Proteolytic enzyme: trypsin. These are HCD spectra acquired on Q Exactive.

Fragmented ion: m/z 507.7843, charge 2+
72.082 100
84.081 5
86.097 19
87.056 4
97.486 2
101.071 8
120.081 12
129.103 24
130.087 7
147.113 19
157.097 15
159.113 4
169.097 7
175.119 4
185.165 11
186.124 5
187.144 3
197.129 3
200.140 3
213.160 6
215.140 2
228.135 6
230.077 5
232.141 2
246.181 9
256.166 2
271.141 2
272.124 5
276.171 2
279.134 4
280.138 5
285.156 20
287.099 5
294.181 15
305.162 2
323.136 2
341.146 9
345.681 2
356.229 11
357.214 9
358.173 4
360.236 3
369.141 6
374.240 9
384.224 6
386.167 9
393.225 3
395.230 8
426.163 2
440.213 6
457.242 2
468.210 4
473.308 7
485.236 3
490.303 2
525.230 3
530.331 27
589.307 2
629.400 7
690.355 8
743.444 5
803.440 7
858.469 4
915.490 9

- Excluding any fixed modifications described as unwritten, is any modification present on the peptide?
  None to report.

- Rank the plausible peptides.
  VGDNVGVQVK 99%

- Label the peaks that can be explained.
  72.082: imm V | 530.331: y5 | 129.103: a2 | 285.156: int GVQ | 147.113: y1 | 157.097: b2 | 356.229: y3-H2O | 246.181: y2 | 357.214: y3-NH3 | 374.240: y3 | 386.167: b4 | 915.490: y9 | 101.071: imm Q | 130.087: y1-NH3 | 473.308: y4 | 629.400: y6 | 228.135: int VQ | 369.141: b4-NH3 | 384.224: int VGVQ | 272.124: b3 | 84.081: imm K-NH3 | 743.444: y7 | 230.077: int DN | 287.099: int GDN | 87.056: imm N | 358.173: a4 | 858.469: y8 | 468.210: b5-NH3 | 485.236: b5 | 200.140: int VQ-CO | 525.230: b6-NH3 | 457.242: a5 | 256.166: int VGV | 271.141: int NVG

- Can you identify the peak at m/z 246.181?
  Peak m/z 246.181 -> y2: the last 2 residues (VK), charge 1+.

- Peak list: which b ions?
  b2, b3, b4 and b5.

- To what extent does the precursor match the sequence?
  The m/z calculates to 507.7826, so the error is +3.4 ppm.

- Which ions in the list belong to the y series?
  y1, y2, y3, y4, y5, y6, y7, y8 and y9.